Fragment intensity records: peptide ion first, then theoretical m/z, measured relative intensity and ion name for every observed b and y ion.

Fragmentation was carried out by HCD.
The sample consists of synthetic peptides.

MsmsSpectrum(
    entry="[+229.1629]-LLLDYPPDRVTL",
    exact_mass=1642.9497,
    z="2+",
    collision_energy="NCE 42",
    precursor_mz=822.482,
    mass=[132.102,233.150,343.254,456.338,488.319,569.422,603.346,656.877,684.449,700.399,706.411,797.452,847.513,960.515,1075.542,1156.645,1188.626,1301.710],
    intensity=[10,40,649,420,400,150,30,40,999,90,10,250,190,629,60,20,70,70],
    label=["y1","y2","b1","b2","y4","b3","y5","b9 2+","b4","y6","b10 2+","y7","b5","y8","y9","b8","y10","y11"]
)

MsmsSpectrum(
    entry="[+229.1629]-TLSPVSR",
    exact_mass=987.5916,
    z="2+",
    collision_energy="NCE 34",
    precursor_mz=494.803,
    mass=[175.119,262.151,331.218,444.302,458.272,531.334,545.304,658.388,727.455,814.487],
    intensity=[719,90,290,220,130,999,190,240,629,300],
    label=["y1","y2","b1","b2","y4","b3","y5","y6","b5","b6"]
)

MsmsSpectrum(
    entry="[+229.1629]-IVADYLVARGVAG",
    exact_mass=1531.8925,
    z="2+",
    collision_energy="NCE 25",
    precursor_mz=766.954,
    mass=[343.254,442.323,459.267,513.360,530.305,615.874,628.387,629.373,644.385,693.919,729.438,742.457,791.450,904.534,905.520,1003.603,1020.547,1091.584,1190.653],
    intensity=[609,320,50,130,90,509,999,230,50,480,460,70,90,90,849,100,110,220,390],
    label=["b1","b2","y5","b3","y6","b9 2+","b4","y7","b10 2+","b11 2+","b12 2+","y8","b5","b6","y9","b7","y10","y11","y12"]
)

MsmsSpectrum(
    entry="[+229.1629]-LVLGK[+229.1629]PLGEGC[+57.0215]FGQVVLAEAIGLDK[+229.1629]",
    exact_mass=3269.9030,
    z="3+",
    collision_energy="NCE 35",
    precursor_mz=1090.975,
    mass=[343.254,376.276,442.323,485.347,491.303,555.407,590.415,604.387,612.428,618.926,661.408,683.447,711.958,774.492,791.973,845.529,865.507,894.018,958.047,969.686,974.572,1007.582,1045.609,1057.116,1113.658,1149.176,1151.619,1158.693,1179.823,1213.698,1236.844,1249.216,1257.762,1305.758,1334.269,1356.830,1358.759,1365.887,1415.301,1422.908,1448.325,1464.835,1484.889,1541.910,1582.939,1688.978,1730.008,1787.029,1906.031,1915.088],
    intensity=[230,639,230,170,230,160,90,140,50,50,689,170,40,310,180,340,140,210,999,290,290,729,460,619,300,140,10,420,70,160,30,90,290,40,20,120,40,60,40,20,20,30,20,50,30,20,20,20,20,20],
    label=["b1","y1","b2","b5 2+","y2","b3","b7 2+","y3","b4","b8 2+","y4","b9 2+","b10 2+","y5","b11 2+","y6","b12 2+","b13 2+","b14 2+","b5","y7","b15 2+","y8","b16 2+","b17 2+","b18 2+","y20 2+","y9","b7","b19 2+","b8","b20 2+","y10","b21 2+","b22 2+","y11","y22 2+","b9","y23 2+","b10","b24 2+","y24 2+","y12","y13","b11","y14","b12","b13","y16","b14"]
)

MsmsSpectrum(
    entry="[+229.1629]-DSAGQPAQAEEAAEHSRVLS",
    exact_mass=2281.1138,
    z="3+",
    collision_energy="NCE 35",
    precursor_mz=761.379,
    mass=[110.071,345.197,349.701,432.229,449.741,474.303,485.259,503.266,549.781,560.288,561.336,649.820,688.346,698.394,785.399,797.895,827.437,856.436,898.474,969.511,984.495,1055.532,1098.554,1227.596,1298.634,1426.692,1497.729,1594.782],
    intensity=[70,90,30,60,20,30,30,180,20,210,80,10,999,130,30,20,70,170,120,130,50,20,100,90,110,40,20,20],
    label=["imm H","b1","y6 2+","b2","y8 2+","y4","y9 2+","b3","y10 2+","b4","y5","y12 2+","b5","y6","b6","y15 2+","y7","b7","y8","y9","b8","b9","y10","y11","y12","y13","y14","y15"]
)